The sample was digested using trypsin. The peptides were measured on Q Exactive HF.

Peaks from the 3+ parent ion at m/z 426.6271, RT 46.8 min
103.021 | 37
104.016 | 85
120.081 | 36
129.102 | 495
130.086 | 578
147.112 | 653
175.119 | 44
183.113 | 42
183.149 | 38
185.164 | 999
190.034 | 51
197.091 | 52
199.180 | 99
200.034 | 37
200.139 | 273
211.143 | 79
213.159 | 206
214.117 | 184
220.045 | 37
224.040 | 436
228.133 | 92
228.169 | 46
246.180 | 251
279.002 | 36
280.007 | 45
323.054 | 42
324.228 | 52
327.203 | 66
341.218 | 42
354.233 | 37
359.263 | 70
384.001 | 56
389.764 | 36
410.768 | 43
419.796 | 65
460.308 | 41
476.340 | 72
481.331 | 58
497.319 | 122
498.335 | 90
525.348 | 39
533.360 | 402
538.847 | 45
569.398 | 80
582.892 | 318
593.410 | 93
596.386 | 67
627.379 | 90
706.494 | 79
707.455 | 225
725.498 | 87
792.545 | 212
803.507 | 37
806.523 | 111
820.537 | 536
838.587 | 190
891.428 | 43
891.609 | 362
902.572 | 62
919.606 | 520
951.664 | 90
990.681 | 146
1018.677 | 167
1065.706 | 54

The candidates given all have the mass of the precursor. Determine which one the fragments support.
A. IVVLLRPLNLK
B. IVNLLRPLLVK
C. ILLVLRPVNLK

Answer: B, IVNLLRPLLVK. Counting the matched b and y ions gives 6 for A, 17 for B and 3 for C.

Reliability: 99%
Ions assigned:
147.112 y1
246.180 y2
359.263 y3
569.398 y5
725.498 y6
838.587 y7
419.796 y7(2+)
951.664 y8
476.340 y8(2+)
1065.706 y9
533.360 y9(2+)
582.892 y10(2+)
213.159 b2
327.203 b3
806.523 b7
919.606 b8
460.308 b8(2+)
129.102 y1-18
130.086 y1-17
228.169 y2-18
902.572 b8-17
185.164 a2
891.609 a8
183.149 internal PL-28
200.139 internal NL-28
211.143 internal PL
214.117 internal VN
228.133 internal NL
324.228 internal PLL
341.218 internal NLL
497.319 internal NLLR